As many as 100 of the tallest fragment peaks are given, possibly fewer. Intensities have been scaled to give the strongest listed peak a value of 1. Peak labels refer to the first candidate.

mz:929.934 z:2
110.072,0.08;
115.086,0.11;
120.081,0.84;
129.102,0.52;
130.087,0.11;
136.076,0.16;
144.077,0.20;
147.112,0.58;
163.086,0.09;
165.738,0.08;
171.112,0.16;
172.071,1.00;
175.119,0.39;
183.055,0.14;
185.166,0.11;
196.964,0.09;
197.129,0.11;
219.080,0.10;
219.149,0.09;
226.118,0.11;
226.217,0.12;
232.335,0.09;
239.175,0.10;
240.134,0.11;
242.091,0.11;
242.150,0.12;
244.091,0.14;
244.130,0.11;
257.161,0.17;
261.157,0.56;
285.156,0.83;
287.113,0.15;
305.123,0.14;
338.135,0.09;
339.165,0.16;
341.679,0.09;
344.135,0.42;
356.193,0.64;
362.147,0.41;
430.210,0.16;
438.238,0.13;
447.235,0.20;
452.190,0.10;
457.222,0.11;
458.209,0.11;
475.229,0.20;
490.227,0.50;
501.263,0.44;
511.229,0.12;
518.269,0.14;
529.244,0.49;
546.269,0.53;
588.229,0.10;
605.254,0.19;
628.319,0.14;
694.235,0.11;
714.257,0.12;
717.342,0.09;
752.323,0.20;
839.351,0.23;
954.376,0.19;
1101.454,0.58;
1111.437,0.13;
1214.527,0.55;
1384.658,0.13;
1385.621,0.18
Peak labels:
120.081 → immonium F
129.102 → y1-H2O
130.087 → y1-NH3
144.077 → int. NG-CO
147.112 → y1
163.086 → a1
171.112 → int. GL
172.071 → int. NG
242.150 → int. GLA
244.130 → y2-NH3
261.157 → y2
285.156 → int. NGL
287.113 → b2-H2O
305.123 → b2
344.135 → b3-H2O
356.193 → int. NGLA
362.147 → b3
447.235 → a4
457.222 → b4-H2O
458.209 → b4-NH3
475.229 → b4
490.227 → y4
529.244 → b5-NH3
546.269 → b5
588.229 → y5-NH3
605.254 → y5
628.319 → b6-NH3
752.323 → y6
839.351 → y7
954.376 → y8
1101.454 → y9
1214.527 → y10
1384.658 → y12
Possible sequences:
1. W(+3.99)NGLAVIFDSFDNDNK (confidence 0.85)
Theoretical neutral mass: 1857.8533 Da
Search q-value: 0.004

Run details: Organisms in this study: Spodoptera frugiperda and Trichoplusia ni. Recorded for this sample: strain: Sf21; material: cells; extract: tryptic peptides, high pH reversed-phase prefractionated; method: MaxQuant Andromeda peak list, HCD FTMS. Protease for the digest: trypsin. Multiply charged fragments may be listed at their singly charged m/z, since the data were charge-deconvoluted.